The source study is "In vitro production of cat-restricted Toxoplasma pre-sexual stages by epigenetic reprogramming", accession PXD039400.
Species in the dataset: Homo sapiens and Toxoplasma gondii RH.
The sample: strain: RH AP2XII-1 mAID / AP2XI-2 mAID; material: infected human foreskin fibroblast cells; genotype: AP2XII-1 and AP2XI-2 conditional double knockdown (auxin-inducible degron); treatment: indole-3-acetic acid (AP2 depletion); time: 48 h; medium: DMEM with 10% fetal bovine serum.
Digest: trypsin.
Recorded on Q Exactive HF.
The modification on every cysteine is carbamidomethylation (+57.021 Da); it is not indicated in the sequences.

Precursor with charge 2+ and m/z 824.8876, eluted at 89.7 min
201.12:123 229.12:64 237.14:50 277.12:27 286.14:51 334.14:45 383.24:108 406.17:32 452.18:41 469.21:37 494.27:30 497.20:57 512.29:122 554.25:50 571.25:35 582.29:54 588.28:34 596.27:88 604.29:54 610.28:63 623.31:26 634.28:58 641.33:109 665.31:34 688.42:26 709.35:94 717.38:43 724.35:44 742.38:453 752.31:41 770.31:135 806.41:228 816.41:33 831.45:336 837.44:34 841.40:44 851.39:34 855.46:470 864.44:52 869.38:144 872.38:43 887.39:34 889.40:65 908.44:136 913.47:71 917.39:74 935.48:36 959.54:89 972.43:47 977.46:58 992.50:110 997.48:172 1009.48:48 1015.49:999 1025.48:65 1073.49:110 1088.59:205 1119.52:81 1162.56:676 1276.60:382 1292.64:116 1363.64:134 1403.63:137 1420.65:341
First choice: DLGSNFCLTEEHVK
Match probability: 99%
PTMs: only the fixed ones; Elemental formula: C70H109N19O25S; Cleavages seen: 10 of 13; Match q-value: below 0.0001; Neutral mass: 1647.761 Da; Order not fixed by the main ion series: D1-L2, H12-K14
Explained peaks: y3 at 383.24, y4 at 512.29, y5 at 641.33, y6 at 742.38, y7 at 855.46, y8 at 1015.49, y9 at 1162.56, y10 at 1276.60, y11 at 1363.64, y12 at 1420.65, b2 at 229.12, b3 at 286.14, b6 at 634.28, y4-18 at 494.27, y5-18 at 623.31, y8-18 at 997.48, y12-17 at 1403.63, b5-18 at 469.21, a2 at 201.12, internal HV at 237.14, internal GSNF at 406.17, internal TEEH at 497.20